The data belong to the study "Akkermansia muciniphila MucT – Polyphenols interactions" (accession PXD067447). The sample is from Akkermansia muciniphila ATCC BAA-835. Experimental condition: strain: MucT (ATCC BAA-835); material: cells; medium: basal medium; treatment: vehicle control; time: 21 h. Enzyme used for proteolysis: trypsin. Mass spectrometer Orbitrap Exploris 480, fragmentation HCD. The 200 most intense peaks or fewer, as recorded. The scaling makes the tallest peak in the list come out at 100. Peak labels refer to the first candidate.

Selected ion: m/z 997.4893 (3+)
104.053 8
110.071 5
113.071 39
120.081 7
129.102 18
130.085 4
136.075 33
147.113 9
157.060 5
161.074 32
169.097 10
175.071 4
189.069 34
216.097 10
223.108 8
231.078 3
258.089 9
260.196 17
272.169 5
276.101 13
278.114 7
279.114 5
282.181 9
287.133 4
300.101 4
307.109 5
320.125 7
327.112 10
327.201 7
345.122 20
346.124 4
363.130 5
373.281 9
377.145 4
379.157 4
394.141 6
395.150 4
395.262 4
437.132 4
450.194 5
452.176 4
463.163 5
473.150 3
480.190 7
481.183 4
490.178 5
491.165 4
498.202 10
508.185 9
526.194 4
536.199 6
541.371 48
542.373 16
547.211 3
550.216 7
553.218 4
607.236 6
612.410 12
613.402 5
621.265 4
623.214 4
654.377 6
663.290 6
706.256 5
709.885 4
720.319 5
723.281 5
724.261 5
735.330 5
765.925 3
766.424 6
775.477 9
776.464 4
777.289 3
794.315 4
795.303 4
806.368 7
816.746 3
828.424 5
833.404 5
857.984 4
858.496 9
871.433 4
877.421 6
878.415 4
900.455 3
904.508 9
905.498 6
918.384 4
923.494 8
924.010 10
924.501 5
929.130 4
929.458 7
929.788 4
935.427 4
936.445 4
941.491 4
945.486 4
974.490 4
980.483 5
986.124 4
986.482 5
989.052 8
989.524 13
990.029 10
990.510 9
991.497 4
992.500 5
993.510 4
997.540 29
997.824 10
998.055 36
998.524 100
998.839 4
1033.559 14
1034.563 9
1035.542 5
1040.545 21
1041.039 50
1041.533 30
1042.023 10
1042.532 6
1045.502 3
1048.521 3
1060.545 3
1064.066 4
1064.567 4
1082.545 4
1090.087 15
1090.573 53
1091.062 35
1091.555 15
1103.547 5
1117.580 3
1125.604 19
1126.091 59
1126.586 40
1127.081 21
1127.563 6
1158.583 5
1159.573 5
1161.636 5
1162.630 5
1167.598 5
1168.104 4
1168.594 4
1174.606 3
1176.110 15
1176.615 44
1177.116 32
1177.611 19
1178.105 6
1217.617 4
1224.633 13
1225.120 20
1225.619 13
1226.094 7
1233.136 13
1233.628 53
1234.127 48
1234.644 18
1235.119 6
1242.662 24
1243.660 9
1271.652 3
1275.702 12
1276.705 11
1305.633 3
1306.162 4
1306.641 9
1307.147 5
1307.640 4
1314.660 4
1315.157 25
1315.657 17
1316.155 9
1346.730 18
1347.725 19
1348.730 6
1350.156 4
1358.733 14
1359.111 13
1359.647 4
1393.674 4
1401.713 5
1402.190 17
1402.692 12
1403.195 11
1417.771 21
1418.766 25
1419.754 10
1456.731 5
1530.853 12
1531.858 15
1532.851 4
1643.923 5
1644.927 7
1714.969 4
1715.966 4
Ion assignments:
y1 147.113
y2 260.196
y3 373.281
y5 541.371
y6 612.410
y7 775.477
y8 904.508
y9 1033.559
y10 1161.636
y11 1275.702
y12 1346.730
y13 1417.771
y14 1530.853
y14^2 765.925
y15 1643.923
y16 1714.969
y16^2 857.984
y17^2 923.494
y19^2 1040.545
y20^2 1090.087
y21^2 1125.604
y22^2 1176.110
y23^2 1233.136
y24^2 1314.660
y26^2 1401.713
b2 189.069
b3 276.101
b4 363.130
b5 526.194
y1-H2O 129.102
y1-NH3 130.085
y22-NH3^2 1167.598
y23-NH3^2 1224.633
y24-NH3^2 1306.162
b3-H2O 258.089
b4-H2O 345.122
b5-H2O 508.185
b6-NH3 623.214
b7-H2O 723.281
b7-NH3 724.261
b8-H2O 794.315
b8-NH3 795.303
a2 161.074
a5 498.202
precursor-H2O^3 991.497
int(PAI) 282.181
int(NTA) 287.133
int(CMMA) 437.132
int(SSYN) 452.176
Imm-M 104.053
Imm-Y 136.075
b4-H2O isotope 346.124
y5 isotope 542.373
y14^2 isotope 766.424
y9 isotope 1034.563
y19^2 isotope 1041.039
y19^2 2nd isotope 1041.533
y10 isotope 1162.630
y22-NH3^2 isotope 1168.104
y11 isotope 1276.705
y12 isotope 1347.725
y12 2nd isotope 1348.730
y13 isotope 1418.766
y14 isotope 1531.858
y14 2nd isotope 1532.851
y15 isotope 1644.927
y16 isotope 1715.966
First choice: GMSSYNTAVCMMALLAANKEEYAPAILK (firm)
Mods: none
Chemical formula: C130H212N32O40S4
Error: +1.3 ppm
Bond coverage: 24 of 27
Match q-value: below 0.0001
Source protein: Cycloartenol synthase-like protein (Amuc_0525, B2UNZ3)
Protein positions: 116-143
Taxon: Akkermansia muciniphila
Observed mass: 2989.446 Da